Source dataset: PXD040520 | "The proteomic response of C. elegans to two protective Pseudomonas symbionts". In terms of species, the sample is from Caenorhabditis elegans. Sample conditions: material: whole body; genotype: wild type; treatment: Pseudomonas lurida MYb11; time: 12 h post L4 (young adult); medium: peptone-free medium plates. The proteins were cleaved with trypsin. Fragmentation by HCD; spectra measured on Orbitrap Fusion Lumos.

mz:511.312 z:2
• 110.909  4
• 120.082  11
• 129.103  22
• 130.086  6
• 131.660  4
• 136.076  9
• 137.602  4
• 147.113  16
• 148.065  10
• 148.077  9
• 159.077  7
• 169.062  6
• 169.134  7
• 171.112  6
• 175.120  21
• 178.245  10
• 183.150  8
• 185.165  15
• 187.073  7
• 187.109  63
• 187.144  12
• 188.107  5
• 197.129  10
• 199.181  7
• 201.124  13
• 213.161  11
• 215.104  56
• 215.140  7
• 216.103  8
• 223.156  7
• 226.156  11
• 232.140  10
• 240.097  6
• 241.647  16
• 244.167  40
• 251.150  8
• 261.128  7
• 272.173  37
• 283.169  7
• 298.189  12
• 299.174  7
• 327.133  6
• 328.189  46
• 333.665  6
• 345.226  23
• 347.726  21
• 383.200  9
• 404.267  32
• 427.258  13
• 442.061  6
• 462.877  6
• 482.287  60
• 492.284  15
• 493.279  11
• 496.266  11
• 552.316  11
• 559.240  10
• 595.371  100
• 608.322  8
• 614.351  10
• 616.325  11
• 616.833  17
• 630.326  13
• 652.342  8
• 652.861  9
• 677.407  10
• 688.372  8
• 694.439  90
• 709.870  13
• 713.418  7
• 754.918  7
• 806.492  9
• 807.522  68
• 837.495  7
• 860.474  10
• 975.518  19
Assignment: DVIVLHLGR [confident]
Explained intensity: 55% | Bonds covered: 7 of 8 | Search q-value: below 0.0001 | Protein match: Vacuolar protein sorting-associated protein 13 (vps-13a, Q94010) | Position in protein: 1225-1233 | Protein's organism: Caenorhabditis elegans | Neutral mass: 1020.609 Da | Residues the ladder does not order: D1-V2
Assigned peaks:
mz,ion
171.11,internal LG
175.12,y1
185.17,internal VI-CO
187.11,a2
213.16,internal VI
215.10,b2
223.16,internal LH-CO
232.14,y2
241.65,y4 2+
251.15,internal LH
298.19,y5 2+
328.19,b3
345.23,y3
347.73,y6 2+
404.27,y7 2+
427.26,b4
482.29,y4
595.37,y5
677.41,b6
694.44,y6
807.52,y7